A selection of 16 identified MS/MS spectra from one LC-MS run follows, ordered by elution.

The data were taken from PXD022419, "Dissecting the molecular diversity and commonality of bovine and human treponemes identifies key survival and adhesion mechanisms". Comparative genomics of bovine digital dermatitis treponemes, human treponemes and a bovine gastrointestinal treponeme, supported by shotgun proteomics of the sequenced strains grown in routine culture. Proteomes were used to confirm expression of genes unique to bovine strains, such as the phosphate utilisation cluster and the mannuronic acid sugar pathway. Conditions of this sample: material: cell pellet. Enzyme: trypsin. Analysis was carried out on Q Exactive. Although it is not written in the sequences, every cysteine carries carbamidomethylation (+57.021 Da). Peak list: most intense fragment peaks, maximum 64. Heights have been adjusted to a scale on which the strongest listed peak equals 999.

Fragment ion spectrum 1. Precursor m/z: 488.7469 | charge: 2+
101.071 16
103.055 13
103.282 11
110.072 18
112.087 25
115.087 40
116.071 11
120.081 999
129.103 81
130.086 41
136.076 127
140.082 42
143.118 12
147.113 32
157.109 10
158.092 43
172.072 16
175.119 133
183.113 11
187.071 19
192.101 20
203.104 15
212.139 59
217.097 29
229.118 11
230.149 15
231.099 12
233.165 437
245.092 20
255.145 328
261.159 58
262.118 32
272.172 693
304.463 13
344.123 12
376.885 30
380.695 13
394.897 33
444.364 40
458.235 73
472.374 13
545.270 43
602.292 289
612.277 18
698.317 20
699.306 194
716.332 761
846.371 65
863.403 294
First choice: IFNGSGEPR
Estimated confidence: 0.99
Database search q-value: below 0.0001
Ions assigned:
- 120.081: F immonium
- 716.332: y7+
- 272.172: y2+
- 233.165: a2+
- 255.145: y2-NH3+
- 863.403: y8+
- 602.292: y6+
- 699.306: y7-NH3+
- 175.119: y1+
- 458.235: y4+
- 846.371: y8-NH3+
- 261.159: b2+
- 158.092: y1-NH3+
- 545.270: y5+
- 262.118: internal FN
- 112.087: R-NH3 immonium
- 698.317: y7-H2O+
- 187.071: internal GE
- 172.072: internal NG
- 157.109: y1-H2O+

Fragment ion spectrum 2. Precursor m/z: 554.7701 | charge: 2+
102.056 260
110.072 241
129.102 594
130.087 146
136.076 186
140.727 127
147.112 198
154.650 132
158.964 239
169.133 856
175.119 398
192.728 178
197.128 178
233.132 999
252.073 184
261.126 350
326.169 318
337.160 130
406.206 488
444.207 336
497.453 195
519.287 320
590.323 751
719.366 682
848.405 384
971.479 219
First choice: M[Oxidation]LEEAISSGR
Estimated confidence: 0.99
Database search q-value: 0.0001 | Protein: thymidine phosphorylase (FUT82_12420, A0AAE6IV10)
Ions assigned:
- 233.132: a2+
- 590.323: y6+
- 719.366: y7+
- 406.206: y4+
- 175.119: y1+
- 848.405: y8+
- 261.126: b2+
- 519.287: y5+
- 326.169: b3-CH4SO+
- 102.056: E immonium
- 197.128: b2-CH4SO+

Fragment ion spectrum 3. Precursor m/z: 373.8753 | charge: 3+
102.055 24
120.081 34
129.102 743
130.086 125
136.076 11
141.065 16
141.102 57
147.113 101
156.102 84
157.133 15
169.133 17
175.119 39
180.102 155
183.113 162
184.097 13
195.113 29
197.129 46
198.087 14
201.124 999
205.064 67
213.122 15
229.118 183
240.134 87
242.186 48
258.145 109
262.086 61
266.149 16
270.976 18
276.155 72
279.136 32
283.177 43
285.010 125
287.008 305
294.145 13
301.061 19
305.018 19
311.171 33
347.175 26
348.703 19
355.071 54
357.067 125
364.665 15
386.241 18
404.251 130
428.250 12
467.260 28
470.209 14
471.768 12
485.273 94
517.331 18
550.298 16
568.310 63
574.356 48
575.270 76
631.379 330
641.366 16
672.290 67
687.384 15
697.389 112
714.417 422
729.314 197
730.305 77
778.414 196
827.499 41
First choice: LDIM[Oxidation]GGLKEK
Estimated confidence: 0.99
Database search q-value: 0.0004 | Protein: Cytoplasmic filament protein A (cfpA, Q9RR47)
Ions assigned:
- 201.124: a2+
- 129.102: y1-H2O+
- 714.417: y7-CH4SO+
- 631.379: y6+
- 778.414: y7+
- 229.118: b2+
- 404.251: y3+
- 130.086: y1-NH3+
- 258.145: y2-H2O+
- 147.113: y1+
- 276.155: y2+
- 262.086: internal M[Oxidation]GG
- 574.356: y5+
- 827.499: y8-CH4SO+
- 102.055: E immonium
- 386.241: y3-H2O+
- 517.331: y4+
- 428.250: internal GLKE

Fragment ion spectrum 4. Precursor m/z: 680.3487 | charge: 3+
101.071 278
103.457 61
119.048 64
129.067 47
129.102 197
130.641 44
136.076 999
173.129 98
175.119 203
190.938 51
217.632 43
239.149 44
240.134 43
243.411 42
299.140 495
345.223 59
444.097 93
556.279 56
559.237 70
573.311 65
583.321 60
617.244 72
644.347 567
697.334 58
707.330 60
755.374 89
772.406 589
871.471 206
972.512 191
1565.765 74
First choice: YYQKNEQLTVQANNGIR
Estimated confidence: 0.99
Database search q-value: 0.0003 | Protein: Helix-turn-helix domain-containing protein (FUT82_16235, A0A0B7H1F1)
Ions assigned:
- 136.076: Y immonium
- 772.406: y7+
- 644.347: y6+
- 299.140: a2+
- 101.071: Q immonium
- 871.471: y8+
- 175.119: y1+
- 972.512: y9+
- 755.374: y7-NH3+
- 573.311: y5+
- 345.223: y3+
- 697.334: b5+
- 556.279: y5-NH3+

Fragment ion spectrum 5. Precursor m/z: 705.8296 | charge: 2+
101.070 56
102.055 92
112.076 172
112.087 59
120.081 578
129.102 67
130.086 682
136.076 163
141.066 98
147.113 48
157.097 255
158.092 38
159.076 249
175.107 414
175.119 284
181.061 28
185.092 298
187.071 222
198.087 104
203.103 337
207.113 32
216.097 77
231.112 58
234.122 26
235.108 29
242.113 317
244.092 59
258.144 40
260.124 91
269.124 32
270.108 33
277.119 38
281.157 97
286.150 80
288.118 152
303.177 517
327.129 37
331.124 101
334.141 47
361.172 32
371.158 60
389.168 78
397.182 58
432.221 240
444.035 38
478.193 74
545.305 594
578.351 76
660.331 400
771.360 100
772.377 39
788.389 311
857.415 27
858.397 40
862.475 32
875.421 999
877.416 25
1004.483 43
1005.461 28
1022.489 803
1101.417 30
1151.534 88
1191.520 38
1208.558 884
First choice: TTGEFSQDIEQR
Estimated confidence: 0.99
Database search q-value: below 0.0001 | Protein: Uncharacterized protein (FUT82_04710, A0A0B7GT66)
Ions assigned:
- 875.421: y7+
- 1208.558: y10+
- 1022.489: y8+
- 545.305: y4+
- 120.081: F immonium
- 303.177: y2+
- 175.107: a2+
- 660.331: y5+
- 203.103: b2+
- 242.113: b3-H2O+
- 788.389: y6+
- 185.092: b2-H2O+
- 175.119: y1+
- 159.076: internal TG
- 432.221: y3+
- 187.071: internal GE
- 288.118: internal TGE
- 198.087: internal SQ-H2O
- 331.124: internal SQD
- 771.360: y6-NH3+
- 141.066: internal TG-H2O
- 102.055: E immonium
- 260.124: b3+
- 1151.534: y9+
- 286.150: y2-NH3+
- 389.168: b4+
- 216.097: internal SQ
- 478.193: internal FSQD
- 371.158: b4-H2O+
- 244.092: internal QD
- 112.087: R-NH3 immonium
- 101.070: Q immonium
- 334.141: internal GEF
- 1004.483: y8-H2O+
- 858.397: y7-NH3+
- 277.119: internal EF
- 158.092: y1-NH3+
- 1191.520: y10-NH3+
- 270.108: internal TGE-H2O
- 361.172: a4+
- 207.113: internal FS-CO
- 235.108: internal FS
- 1005.461: y8-NH3+
- 857.415: y7-H2O+

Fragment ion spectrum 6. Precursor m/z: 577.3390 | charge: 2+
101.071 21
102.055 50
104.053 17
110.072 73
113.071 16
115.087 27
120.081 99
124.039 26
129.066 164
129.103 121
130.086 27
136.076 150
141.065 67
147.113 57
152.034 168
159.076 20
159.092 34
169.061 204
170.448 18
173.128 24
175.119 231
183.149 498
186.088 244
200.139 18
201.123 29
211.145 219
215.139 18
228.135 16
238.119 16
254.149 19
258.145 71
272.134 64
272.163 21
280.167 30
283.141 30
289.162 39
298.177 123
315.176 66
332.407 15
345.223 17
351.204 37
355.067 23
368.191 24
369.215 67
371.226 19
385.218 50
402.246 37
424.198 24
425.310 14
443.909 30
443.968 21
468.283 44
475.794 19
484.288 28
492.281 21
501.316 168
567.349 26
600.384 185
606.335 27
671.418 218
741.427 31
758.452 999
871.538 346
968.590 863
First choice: GQPLSAVVLNR
Estimated confidence: 0.99
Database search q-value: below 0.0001 | Protein: Glycosyltransferase (FUT82_00125, A0A0B7GTY2)
Ions assigned:
- 758.452: y7+
- 968.590: y9+
- 183.149: internal PL-CO
- 871.538: y8+
- 186.088: b2+
- 175.119: y1+
- 211.145: internal PL
- 671.418: y6+
- 169.061: b2-NH3+
- 600.384: y5+
- 501.316: y4+
- 298.177: internal PLS
- 258.145: internal SAV
- 369.215: internal PLSA
- 141.065: internal SA-H2O
- 272.134: y2-NH3+
- 385.218: y3-NH3+
- 468.283: internal PLSAV
- 289.162: y2+
- 402.246: y3+
- 741.427: y7-NH3+
- 283.141: b3+
- 280.167: internal PLS-H2O
- 201.123: internal LS
- 484.288: y4-NH3+
- 567.349: internal PLSAVV
- 173.128: internal LS-CO
- 101.071: Q immonium
- 272.163: internal LSA
- 159.076: internal SA
- 254.149: internal LSA-H2O
- 475.794: y9-H2O++
- 200.139: internal LN-CO
- 228.135: internal LN

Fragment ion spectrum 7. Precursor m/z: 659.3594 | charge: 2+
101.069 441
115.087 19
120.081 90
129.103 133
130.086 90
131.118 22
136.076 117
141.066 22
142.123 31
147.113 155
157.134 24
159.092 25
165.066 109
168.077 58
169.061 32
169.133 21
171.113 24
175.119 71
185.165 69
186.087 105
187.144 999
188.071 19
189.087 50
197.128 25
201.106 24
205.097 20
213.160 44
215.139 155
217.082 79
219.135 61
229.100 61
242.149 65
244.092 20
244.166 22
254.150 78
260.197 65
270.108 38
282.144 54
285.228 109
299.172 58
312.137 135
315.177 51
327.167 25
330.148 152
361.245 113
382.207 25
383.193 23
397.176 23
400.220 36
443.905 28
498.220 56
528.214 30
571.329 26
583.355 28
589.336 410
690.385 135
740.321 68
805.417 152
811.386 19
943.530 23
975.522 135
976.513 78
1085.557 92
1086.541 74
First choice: TLQGIDTPMTIK
Estimated confidence: 0.99
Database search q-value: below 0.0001
Ions assigned:
- 187.144: a2+
- 589.336: y5+
- 215.139: b2+
- 147.113: y1+
- 330.148: internal TPM
- 805.417: y7+
- 975.522: y9+
- 312.137: internal TPM-H2O
- 690.385: y6+
- 129.103: y1-H2O+
- 361.245: y3+
- 186.087: internal QG
- 1085.557: y10-H2O+
- 130.086: y1-NH3+
- 217.082: internal DT
- 1086.541: y10-NH3+
- 260.197: y2+
- 242.149: internal LQ
- 229.100: internal PM
- 299.172: internal LQG
- 189.087: internal DT-CO
- 400.220: b4+
- 571.329: y5-H2O+
- 197.128: b2-H2O+
- 382.207: b4-H2O+
- 201.106: internal PM-CO
- 171.113: internal GI
- 383.193: b4-NH3+

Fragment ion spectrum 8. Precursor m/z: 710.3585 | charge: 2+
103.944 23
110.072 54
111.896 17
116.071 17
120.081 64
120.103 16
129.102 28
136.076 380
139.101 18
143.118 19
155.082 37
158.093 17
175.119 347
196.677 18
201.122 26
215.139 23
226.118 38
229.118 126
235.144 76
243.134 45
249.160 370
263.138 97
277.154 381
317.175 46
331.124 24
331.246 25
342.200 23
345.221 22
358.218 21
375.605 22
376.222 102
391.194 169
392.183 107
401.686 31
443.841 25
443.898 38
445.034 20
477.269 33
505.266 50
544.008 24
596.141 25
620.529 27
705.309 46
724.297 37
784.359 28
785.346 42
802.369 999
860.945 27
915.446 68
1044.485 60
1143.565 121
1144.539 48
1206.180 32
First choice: IYVEIPGAADTDR
Estimated confidence: 0.99
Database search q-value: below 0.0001 | Protein: Protein translocase subunit SecD (secD, A0A0B7H0V4)
Ions assigned:
- 802.369: y8+
- 277.154: b2+
- 136.076: Y immonium
- 249.160: a2+
- 175.119: y1+
- 391.194: y3+
- 229.118: internal VE
- 1143.565: y11+
- 392.183: internal YVE
- 376.222: b3+
- 263.138: internal YV
- 235.144: internal YV-CO
- 915.446: y9+
- 1044.485: y10+
- 505.266: b4+
- 705.309: y7+
- 243.134: internal EI
- 785.346: y8-NH3+
- 226.118: internal PGA
- 155.082: internal PG
- 477.269: a4+
- 401.686: y8++
- 784.359: y8-H2O+
- 201.122: internal VE-CO
- 215.139: internal EI-CO
- 342.200: internal VEI
- 158.093: y1-NH3+

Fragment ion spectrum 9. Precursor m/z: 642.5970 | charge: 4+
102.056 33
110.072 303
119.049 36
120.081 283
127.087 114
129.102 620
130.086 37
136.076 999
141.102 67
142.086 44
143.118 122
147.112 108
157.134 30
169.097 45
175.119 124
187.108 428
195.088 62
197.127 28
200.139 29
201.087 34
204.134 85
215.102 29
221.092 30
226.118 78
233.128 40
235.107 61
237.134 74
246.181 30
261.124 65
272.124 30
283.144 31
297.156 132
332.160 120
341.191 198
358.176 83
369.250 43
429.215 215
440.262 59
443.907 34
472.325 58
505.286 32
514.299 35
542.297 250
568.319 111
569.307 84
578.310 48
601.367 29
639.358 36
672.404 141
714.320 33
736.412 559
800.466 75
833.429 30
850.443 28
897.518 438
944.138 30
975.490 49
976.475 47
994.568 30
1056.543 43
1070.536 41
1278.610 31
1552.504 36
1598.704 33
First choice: LKDAYGAHVTVITM[Oxidation]GPPQAEAILR
Estimated confidence: 0.90
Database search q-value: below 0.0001 | Protein: Electron transfer flavoprotein subunit beta (etfB, A0A0B7GYW9)
Ions assigned:
- 136.076: Y immonium
- 897.518: y8+
- 110.072: H immonium
- 672.404: y6+
- 297.156: internal PQA
- 175.119: y1+
- 569.307: b11-H2O++
- 800.466: y7+
- 440.262: y8-H2O++
- 472.325: y4+
- 975.490: b19-NH3++
- 578.310: b11++
- 1056.543: b10+
- 102.056: E immonium
- 272.124: internal AEA
- 994.568: y9+
- 601.367: y5+
Likely co-fragmented peptide: DVPPYALVYGNPAQVHGK, charge 3, m/z 642.34; its peaks: y1+ 147.112, y2+ 204.134, b2+ 215.102, y3+ 341.191, y5+ 568.319, y6+ 639.358, y7+ 736.412, y10+ 1070.536

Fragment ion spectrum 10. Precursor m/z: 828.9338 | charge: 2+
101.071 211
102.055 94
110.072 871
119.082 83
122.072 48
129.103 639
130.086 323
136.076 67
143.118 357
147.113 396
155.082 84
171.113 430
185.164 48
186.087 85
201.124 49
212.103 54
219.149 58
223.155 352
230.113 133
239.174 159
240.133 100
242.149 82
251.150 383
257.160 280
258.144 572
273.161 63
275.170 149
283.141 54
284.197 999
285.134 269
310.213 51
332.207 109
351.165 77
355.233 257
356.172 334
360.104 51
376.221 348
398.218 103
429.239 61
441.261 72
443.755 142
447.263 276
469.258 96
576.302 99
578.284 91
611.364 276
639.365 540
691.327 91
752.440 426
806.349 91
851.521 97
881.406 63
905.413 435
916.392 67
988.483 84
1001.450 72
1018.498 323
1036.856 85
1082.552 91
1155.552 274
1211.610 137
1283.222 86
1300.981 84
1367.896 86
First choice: GLLAFHIVDDEATQK
Estimated confidence: 0.99
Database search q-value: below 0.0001 | Protein: Protein translocase subunit SecD (secD, A0A0B7H0V4)
Ions assigned:
- 284.197: b3+
- 110.072: H immonium
- 129.103: y1-H2O+
- 258.144: y2-NH3+
- 639.365: b6+
- 905.413: y8+
- 171.113: b2+
- 752.440: b7+
- 147.113: y1+
- 251.150: internal HI
- 143.118: a2+
- 223.155: internal HI-CO
- 376.221: y3+
- 356.172: internal AFH
- 130.086: y1-NH3+
- 1018.498: y9+
- 257.160: y2-H2O+
- 447.263: y4+
- 611.364: a6+
- 1155.552: y10+
- 285.134: internal FH
- 355.233: b4+
- 101.071: Q immonium
- 275.170: y2+
- 230.113: internal TQ
- 398.218: internal FHI
- 576.302: y5+
- 851.521: b8+
- 469.258: internal LAFH
- 102.055: E immonium
- 578.284: y10++
- 806.349: y7+
- 691.327: y6+
- 429.239: y4-H2O+
- 212.103: internal TQ-H2O
- 360.104: internal DDE

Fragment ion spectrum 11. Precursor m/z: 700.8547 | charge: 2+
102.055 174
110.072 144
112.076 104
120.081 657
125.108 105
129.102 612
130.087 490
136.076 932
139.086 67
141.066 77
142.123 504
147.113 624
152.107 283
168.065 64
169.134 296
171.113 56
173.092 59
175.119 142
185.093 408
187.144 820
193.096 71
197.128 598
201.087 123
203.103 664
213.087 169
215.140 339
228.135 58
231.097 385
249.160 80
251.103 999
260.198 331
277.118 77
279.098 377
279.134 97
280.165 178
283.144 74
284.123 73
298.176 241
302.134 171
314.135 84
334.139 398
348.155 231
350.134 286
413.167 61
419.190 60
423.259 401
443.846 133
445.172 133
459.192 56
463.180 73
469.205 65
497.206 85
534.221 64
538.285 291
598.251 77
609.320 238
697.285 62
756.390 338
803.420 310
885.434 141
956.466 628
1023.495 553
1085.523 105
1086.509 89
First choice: LTTEAEFADYIK
Estimated confidence: 0.99
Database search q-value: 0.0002 | Protein: Basic membrane protein (tpn39b, A0A0B7GTT8)
Ions assigned:
- 251.103: internal DY-CO
- 136.076: Y immonium
- 187.144: a2+
- 203.103: internal TT
- 120.081: F immonium
- 956.466: y8+
- 147.113: y1+
- 129.102: y1-H2O+
- 197.128: b2-H2O+
- 130.087: y1-NH3+
- 185.093: internal TT-H2O
- 423.259: y3+
- 334.139: internal FAD
- 231.097: internal TE
- 279.098: internal DY
- 215.140: b2+
- 756.390: y6+
- 260.198: y2+
- 538.285: y4+
- 350.134: internal ADY
- 298.176: b3-H2O+
- 609.320: y5+
- 348.155: internal AEF
- 102.055: E immonium
- 302.134: internal TEA
- 213.087: internal TE-H2O
- 885.434: y7+
- 201.087: internal EA
- 1085.523: y9+
- 277.118: internal EF
- 284.123: internal TEA-H2O
- 463.180: internal EFAD
- 419.190: internal AEFA
- 173.092: internal EA-CO

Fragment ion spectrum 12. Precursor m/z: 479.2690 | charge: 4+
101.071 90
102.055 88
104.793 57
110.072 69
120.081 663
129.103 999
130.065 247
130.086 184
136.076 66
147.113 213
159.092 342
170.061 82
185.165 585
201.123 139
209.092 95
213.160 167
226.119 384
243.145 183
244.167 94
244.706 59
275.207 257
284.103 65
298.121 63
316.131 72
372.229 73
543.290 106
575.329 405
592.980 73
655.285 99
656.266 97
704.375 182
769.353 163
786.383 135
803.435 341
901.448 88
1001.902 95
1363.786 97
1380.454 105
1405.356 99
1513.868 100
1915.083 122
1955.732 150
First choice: VLQDKWDLLVEWNKK
Estimated confidence: 0.90
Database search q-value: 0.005
Ions assigned:
- 129.103: y1-H2O+
- 185.165: a2+
- 575.329: y4+
- 159.092: W immonium
- 803.435: y6+
- 275.207: y2+
- 147.113: y1+
- 130.086: y1-NH3+
- 704.375: y5+
- 213.160: b2+
- 543.290: internal KWDL
- 101.071: Q immonium
- 102.055: E immonium
- 372.229: y3-NH3+

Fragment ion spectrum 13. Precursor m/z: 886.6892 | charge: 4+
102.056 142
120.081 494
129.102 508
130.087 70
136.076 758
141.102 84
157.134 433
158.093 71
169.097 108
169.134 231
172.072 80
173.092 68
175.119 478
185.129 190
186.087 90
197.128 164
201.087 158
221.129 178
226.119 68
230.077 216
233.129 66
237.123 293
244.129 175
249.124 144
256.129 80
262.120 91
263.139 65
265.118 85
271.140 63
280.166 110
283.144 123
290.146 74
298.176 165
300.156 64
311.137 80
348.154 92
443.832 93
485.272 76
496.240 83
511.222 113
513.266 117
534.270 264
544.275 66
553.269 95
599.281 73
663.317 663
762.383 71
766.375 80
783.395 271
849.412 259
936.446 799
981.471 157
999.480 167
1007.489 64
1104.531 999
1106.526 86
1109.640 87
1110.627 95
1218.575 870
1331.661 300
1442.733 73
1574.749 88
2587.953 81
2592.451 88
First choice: AIDNVGNVSEPVTYTFYVDKINPASSVEMIDR
Estimated confidence: 0.99
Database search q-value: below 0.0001 | Protein: Ig-like domain-containing protein (TPHV1_120073, A0A0B7GQT3)
Ions assigned:
- 1104.531: y10+
- 1218.575: y11+
- 936.446: y8+
- 136.076: Y immonium
- 663.317: y5+
- 120.081: F immonium
- 175.119: y1+
- 157.134: a2+
- 1331.661: y12+
- 237.123: internal TY-CO
- 783.395: b8+
- 534.270: y4+
- 849.412: y7+
- 169.134: internal PV-CO
- 230.077: internal DN
- 185.129: b2+
- 221.129: internal TF-CO
- 244.129: internal DK
- 999.480: b10+
- 298.176: internal PVT
- 197.128: internal PV
- 981.471: b10-H2O+
- 249.124: internal TF
- 102.056: E immonium
- 283.144: internal FY-CO
- 513.266: b5+
- 280.166: internal PVT-H2O
- 169.097: internal PA
- 553.269: b6-NH3+
- 265.118: internal TY
- 141.102: internal PA-CO
- 496.240: b5-NH3+
- 256.129: internal PAS
- 766.375: b8-NH3+
- 311.137: internal FY
- 172.072: internal GN
- 485.272: a5+
- 290.146: y2+
- 1442.733: y13-NH3+
- 158.093: y1-NH3+
- 762.383: y6+
- 263.139: internal YV
- 300.156: b3+
- 1007.489: y9+
- 271.140: internal NVG

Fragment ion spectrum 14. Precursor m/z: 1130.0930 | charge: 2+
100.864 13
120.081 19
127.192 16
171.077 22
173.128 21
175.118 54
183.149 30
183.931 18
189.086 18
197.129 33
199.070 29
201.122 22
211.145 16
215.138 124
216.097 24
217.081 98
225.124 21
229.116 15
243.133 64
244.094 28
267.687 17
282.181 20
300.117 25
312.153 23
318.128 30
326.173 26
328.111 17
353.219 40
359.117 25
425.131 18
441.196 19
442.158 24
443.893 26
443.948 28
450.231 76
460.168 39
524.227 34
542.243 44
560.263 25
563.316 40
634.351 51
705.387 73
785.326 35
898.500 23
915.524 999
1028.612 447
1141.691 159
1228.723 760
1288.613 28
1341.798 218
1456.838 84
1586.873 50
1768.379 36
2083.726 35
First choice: ELTDTNEDISILPIAALSSTR
Estimated confidence: 0.99
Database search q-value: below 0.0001
Ions assigned:
- 915.524: y9+
- 1228.723: y12+
- 1028.612: y10+
- 1341.798: y13+
- 1141.691: y11+
- 215.138: a2+
- 217.081: internal TD
- 1456.838: y14+
- 450.231: y4+
- 705.387: y7+
- 243.133: b2+
- 175.118: y1+
- 634.351: y6+
- 542.243: b5-H2O+
- 353.219: internal PIAA
- 563.316: y5+
- 460.168: internal DTNE
- 785.326: b7-H2O+
- 318.128: internal TDT
- 183.149: internal LP-CO
- 199.070: internal TD-H2O
- 244.094: internal NE
- 326.173: b3-H2O+
- 560.263: b5+
- 359.117: internal NED
- 300.117: internal TDT-H2O
- 216.097: internal TN
- 898.500: y9-NH3+
- 171.077: internal ST-H2O
- 201.122: internal IS
- 173.128: internal IS-CO
- 225.124: b2-H2O+
- 282.181: internal PIA
- 441.196: b4-H2O+
- 189.086: internal ST
- 211.145: internal LP
- 229.116: internal DI

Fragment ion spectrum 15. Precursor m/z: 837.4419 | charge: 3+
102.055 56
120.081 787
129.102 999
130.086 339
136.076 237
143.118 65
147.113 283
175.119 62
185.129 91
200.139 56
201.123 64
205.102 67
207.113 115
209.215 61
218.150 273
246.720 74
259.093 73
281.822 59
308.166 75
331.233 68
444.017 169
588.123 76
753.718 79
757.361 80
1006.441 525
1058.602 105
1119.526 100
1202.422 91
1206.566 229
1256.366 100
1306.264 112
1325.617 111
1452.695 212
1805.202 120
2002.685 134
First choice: AYLREEEDLSFVKEVEELIAK
Estimated confidence: 0.90
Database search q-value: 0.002
Ions assigned:
- 129.102: y1-H2O+
- 120.081: F immonium
- 1006.441: b8+
- 130.086: y1-NH3+
- 147.113: y1+
- 218.150: y2+
- 136.076: Y immonium
- 1206.566: b10+
- 1452.695: b12+
- 207.113: a2+
- 1058.602: y9+
- 1119.526: b9+
- 185.129: internal IA
- 308.166: b5-H2O++
- 259.093: internal EE
- 331.233: y3+
- 201.123: y2-NH3+
- 200.139: y2-H2O+
- 102.055: E immonium

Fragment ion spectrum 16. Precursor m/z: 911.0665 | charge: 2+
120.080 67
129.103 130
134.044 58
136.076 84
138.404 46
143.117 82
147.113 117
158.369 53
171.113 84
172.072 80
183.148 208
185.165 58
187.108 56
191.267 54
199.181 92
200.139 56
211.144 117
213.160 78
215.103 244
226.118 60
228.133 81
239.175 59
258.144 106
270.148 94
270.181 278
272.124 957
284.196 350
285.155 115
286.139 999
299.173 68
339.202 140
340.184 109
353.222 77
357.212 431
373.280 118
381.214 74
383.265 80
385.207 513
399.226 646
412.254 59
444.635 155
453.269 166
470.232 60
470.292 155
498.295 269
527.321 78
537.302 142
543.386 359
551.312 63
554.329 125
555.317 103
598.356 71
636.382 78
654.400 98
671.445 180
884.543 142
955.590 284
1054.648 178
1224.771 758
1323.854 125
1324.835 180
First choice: VDGLLVGIVANVQGLLLK
Estimated confidence: 0.99
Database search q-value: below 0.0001
Ions assigned:
- 286.139: internal DGL
- 272.124: b3+
- 1224.771: y12+
- 399.226: internal DGLL
- 385.207: b4+
- 357.212: a4+
- 543.386: y5+
- 284.196: internal GLL
- 955.590: y9+
- 270.181: internal LVG
- 498.295: b5+
- 215.103: b2+
- 671.445: y6+
- 1054.648: y10+
- 129.103: y1-H2O+
- 373.280: y3+
- 147.113: y1+
- 285.155: internal VAN
- 383.265: internal GLLV
- 299.173: internal QGL
- 412.254: internal QGLL
- 187.108: a2+